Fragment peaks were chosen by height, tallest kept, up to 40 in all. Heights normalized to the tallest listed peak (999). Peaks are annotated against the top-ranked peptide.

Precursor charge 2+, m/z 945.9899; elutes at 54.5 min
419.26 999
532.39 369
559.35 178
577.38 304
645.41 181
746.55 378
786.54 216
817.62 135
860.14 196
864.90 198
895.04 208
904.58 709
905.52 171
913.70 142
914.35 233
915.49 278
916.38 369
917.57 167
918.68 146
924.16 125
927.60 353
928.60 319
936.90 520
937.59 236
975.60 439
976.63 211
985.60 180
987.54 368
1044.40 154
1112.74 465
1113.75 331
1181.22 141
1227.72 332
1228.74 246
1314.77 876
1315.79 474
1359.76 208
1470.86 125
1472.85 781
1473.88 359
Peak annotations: 419.26 -> y3 +PFR; 532.39 -> y4 +L; 645.41 -> y5 +L; 746.55 -> y6 +T; 904.58 -> y8 +GT; 975.60 -> y9 +A; 1112.74 -> y10 +H; 1227.72 -> y11 +D; 1314.77 -> y12 +S; 1470.86 -> y14 +GV; 786.54 -> y15 2+ +T; 860.14 -> y16 2+ +F; 577.38 -> b6; 916.38 -> b9 +SDH; 987.54 -> b10 +A; 1044.40 -> b11 +G; 1359.76 -> b14 +TTL; 1472.85 -> b15 +L; 559.35 -> b6-H2O; 936.90 -> parent-H2O 2+; 905.52 -> y8 M+1; 917.57 -> b9 M+1; 976.63 -> y9 M+1; 1113.75 -> y10 M+1; 1228.74 -> y11 M+1; 1315.79 -> y12 M+1; 1473.88 -> b15 M+1
Best match: ATFTGVSDHAGTTLLPFR 0.99
Molecular formula: C85H131N23O26
Share of listed intensity explained: 79%
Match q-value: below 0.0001
Source protein: Allantoate amidohydrolase (H641_04856, U1GFG6)
Position in protein: 100-117
Taxon: Cutibacterium granulosum
Observed mass: 1889.965 Da

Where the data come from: The sample is from Cutibacterium granulosum DSM 20700. Peptides were produced with trypsin as the protease. MS/MS on Orbitrap Fusion Lumos, fragmentation by CID. Fragments were measured at unit resolution, so match them within 0.5 m/z.